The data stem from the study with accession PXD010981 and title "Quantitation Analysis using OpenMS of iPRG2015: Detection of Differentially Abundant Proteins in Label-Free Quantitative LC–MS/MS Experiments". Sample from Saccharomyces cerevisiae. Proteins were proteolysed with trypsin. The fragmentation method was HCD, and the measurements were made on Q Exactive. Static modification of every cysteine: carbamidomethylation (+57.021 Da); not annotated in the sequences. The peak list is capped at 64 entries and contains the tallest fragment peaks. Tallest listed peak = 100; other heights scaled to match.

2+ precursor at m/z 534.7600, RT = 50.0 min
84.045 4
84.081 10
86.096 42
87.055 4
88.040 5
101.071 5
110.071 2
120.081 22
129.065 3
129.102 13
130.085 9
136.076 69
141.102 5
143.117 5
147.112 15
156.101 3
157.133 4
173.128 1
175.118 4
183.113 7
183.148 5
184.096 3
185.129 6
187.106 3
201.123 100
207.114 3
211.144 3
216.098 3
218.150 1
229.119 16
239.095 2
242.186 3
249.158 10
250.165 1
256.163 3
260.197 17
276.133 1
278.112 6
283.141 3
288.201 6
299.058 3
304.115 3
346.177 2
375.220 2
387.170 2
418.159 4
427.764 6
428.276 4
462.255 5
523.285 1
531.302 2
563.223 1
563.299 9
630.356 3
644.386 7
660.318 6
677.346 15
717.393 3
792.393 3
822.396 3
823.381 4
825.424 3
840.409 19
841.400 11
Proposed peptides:
- DLYNTSDLK: strong, 90%
PTMs: none
Chemical formula: C46H73N11O18
Calculated mass: 1067.5135 Da
Mass error: -7.5 ppm
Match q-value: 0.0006
Protein match: Putative magnesium-dependent phosphatase YER134C (YER134C, P40081)
Protein's organism: Saccharomyces cerevisiae
Precursor neutral mass: 1067.505 Da
Residues the ladder does not order: D1-L2
Identified fragments: 147.11 [y1]; 260.20 [y2]; 375.22 [y3]; 462.26 [y4]; 563.30 [y5]; 677.35 [y6]; 840.41 [y7]; 229.12 [b2]; 129.10 [y1-H2O]; 130.09 [y1-NH3]; 242.19 [y2-H2O]; 660.32 [y6-NH3]; 822.40 [y7-H2O]; 823.38 [y7-NH3]; 88.04 [a1]; 201.12 [a2]; 216.10 [internal NT]; 278.11 [internal YN]; 304.12 [internal TSD]; 418.16 [internal NTSD]; 84.08 [Imm-K-NH3]; 86.10 [Imm-L/I]; 87.06 [Imm-N]; 136.08 [Imm-Y]